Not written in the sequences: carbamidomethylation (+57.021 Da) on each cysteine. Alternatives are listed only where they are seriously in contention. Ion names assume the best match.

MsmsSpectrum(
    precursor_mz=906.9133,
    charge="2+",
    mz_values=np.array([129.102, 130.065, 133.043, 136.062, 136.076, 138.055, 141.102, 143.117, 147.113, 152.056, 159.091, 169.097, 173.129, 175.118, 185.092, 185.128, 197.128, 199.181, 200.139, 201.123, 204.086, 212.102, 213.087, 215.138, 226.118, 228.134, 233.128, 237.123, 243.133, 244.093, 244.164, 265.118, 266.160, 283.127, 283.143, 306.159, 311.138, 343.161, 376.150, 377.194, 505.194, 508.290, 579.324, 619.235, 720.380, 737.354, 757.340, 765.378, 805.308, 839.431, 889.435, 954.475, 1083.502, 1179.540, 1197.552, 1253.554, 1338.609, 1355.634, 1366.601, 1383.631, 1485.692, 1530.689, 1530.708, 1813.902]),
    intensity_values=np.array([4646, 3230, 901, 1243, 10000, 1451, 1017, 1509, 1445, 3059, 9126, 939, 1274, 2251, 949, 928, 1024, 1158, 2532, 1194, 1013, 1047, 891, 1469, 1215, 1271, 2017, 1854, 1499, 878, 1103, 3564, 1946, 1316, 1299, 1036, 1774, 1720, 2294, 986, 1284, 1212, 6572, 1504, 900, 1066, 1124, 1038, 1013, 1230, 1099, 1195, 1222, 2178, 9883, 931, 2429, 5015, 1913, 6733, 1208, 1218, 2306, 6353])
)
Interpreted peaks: 283.13 is y2+ +YT; 266.16 is b2+ +HK; 508.29 is b4+ +EL; 579.32 is b5+ +A; 839.43 is b7+ +PY; 954.48 is b8+ +D; 1083.50 is b9+ +E; 1197.55 is b10+ +N; 1383.63 is b11+ +W; 1530.71 is b12+ +F; 265.12 is y2-H2O+; 377.19 is b3-H2O+; 1179.54 is b10-H2O+; 1366.60 is b11-NH3+; 757.34 is b12-NH3++; 1355.63 is a11+; 141.10 is int(AP-CO); 169.10 is int(AP); 185.13 is int(LA); 215.14 is int(EL-CO); 243.13 is int(EL); 244.09 is int(EN); 283.14 is int(FY-CO); 311.14 is int(FY); 376.15 is int(PYD); 505.19 is int(PYDE); 619.24 is int(PYDEN); 136.08 is Y immonium; 159.09 is W immonium
Plausible peptides:
* HKELAPYDENWFYT, 99%
Modifications: none | Elemental formula: C86H113N19O25 | Theoretical neutral mass: 1811.8155 Da | Error: -1.9 ppm | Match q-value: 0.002 | Protein: Small ribosomal subunit protein eS19 (Rps19, Q9CZX8) | Protein positions: 42-55 | Species: Mus musculus | Neutral mass: 1811.812 Da | Specificity: one end was not made by the enzyme | Residues the ladder does not order: H1-K2, E3-L4, P6-Y7, Y13-T14

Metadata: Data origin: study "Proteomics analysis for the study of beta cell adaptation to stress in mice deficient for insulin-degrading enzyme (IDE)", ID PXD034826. This one is from Mus musculus. Digestion protease: trypsin. The mass spectrometer was timsTOF. Where isotope peaks gave a fragment's charge, it was converted to its singly charged m/z.